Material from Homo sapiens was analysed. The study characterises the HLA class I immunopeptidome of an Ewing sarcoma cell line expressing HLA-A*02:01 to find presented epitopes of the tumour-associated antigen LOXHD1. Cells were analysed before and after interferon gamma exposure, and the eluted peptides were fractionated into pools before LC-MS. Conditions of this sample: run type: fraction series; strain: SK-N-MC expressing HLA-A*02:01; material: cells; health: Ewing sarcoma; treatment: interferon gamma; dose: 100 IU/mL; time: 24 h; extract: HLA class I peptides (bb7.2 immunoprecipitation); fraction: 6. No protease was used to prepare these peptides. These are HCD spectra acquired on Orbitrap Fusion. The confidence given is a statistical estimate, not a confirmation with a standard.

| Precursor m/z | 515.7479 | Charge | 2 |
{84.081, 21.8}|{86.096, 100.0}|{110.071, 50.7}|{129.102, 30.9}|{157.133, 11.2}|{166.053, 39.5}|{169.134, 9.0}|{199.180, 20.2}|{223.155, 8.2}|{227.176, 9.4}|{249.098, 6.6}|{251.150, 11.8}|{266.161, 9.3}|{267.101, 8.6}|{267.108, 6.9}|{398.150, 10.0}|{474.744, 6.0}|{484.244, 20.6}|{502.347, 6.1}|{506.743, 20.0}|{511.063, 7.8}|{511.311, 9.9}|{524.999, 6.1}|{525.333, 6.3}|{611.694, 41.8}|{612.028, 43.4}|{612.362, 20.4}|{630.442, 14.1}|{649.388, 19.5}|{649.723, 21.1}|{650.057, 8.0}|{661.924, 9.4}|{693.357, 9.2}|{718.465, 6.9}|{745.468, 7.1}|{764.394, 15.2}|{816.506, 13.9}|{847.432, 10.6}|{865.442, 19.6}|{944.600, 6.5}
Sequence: ALLHEEATM(ox)
Confidence: good
Mods: oxidation on M9 | Calculated monoisotopic mass: 1029.4801 Da | Explained intensity: 49% | Bonds covered: 3 of 8 | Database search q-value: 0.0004 | From protein: Protein phosphatase 1G (PPM1G, O15355) | Stretches of unproven order: A1-E6
Fragment annotation: 86.096 = imm L/I | 110.071 = imm H | 157.133 = a2 | 166.053 = y1 | 199.180 = internal LL-CO | 223.155 = internal LH-CO | 227.176 = internal LL | 249.098 = internal HE-H2O | 251.150 = internal LH | 267.101 = y2 | 267.108 = internal HE | 506.743 = p-H2O²⁺ | 693.357 = b6 | 764.394 = b7 | 847.432 = b8-H2O | 865.442 = b8